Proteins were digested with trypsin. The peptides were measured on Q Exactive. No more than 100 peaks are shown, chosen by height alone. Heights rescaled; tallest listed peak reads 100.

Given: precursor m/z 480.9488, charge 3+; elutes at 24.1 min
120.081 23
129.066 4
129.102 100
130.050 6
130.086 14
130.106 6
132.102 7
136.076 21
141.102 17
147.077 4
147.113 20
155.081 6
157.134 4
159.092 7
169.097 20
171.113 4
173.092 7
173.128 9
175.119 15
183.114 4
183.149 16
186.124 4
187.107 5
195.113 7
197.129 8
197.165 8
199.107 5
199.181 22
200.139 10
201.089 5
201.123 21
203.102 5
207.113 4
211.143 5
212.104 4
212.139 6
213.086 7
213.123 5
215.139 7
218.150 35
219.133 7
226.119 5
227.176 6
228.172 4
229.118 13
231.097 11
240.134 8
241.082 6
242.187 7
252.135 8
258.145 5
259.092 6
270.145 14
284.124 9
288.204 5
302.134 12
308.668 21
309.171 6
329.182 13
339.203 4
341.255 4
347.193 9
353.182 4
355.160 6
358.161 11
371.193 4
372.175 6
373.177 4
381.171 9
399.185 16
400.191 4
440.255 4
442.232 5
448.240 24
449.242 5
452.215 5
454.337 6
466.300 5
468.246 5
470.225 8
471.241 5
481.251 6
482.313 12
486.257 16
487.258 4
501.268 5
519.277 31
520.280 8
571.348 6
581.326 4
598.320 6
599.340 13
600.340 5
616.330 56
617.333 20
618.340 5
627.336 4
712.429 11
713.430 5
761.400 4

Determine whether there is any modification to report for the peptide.
None to report.

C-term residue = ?
Lysine, i.e. K.

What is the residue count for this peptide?
It has 13 residues.

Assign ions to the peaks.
[(129.102, "y1-H2O"), (616.330, "y6"), (218.150, "y2"), (519.277, "y5"), (448.240, "y4"), (199.181, "a2"), (308.668, "y6(2+)"), (201.123, "y2-NH3"), (617.333, "y6 iso1"), (147.113, "y1"), (399.185, "int. PATE"), (486.257, "int. KVEE"), (270.145, "int. PAT"), (130.086, "y1-NH3"), (329.182, "y3-H2O"), (302.134, "int. ATE"), (712.429, "b6"), (358.161, "int. VEE"), (200.139, "y2-H2O"), (347.193, "y3"), (284.124, "int. ATE-H2O"), (252.135, "int. PAT-H2O"), (470.225, "int. PATEA"), (520.280, "y5 iso1"), (372.175, "int. EEL"), (454.337, "b4"), (309.171, "y6(2+) iso1"), (598.320, "y6-H2O"), (227.176, "b2"), (130.106, "y1-H2O iso1"), (471.241, "int. VEEL"), (449.242, "y4 iso1"), (713.430, "b6 iso1"), (618.340, "y6 iso2"), (501.268, "y5-H2O"), (341.255, "int. IKV"), (487.258, "int. KVEE iso1"), (400.191, "int. PATE iso1")]

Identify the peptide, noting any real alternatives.
IIKVEELPATEAK
P(correct): 99%

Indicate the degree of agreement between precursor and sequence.
Theory gives m/z 480.9485; the error is then +0.7 ppm.

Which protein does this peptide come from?
ADP-ribose pyrophosphatase (AA0117_g7593, A0A177DZX4, Alternaria alternata), residues 7 to 19.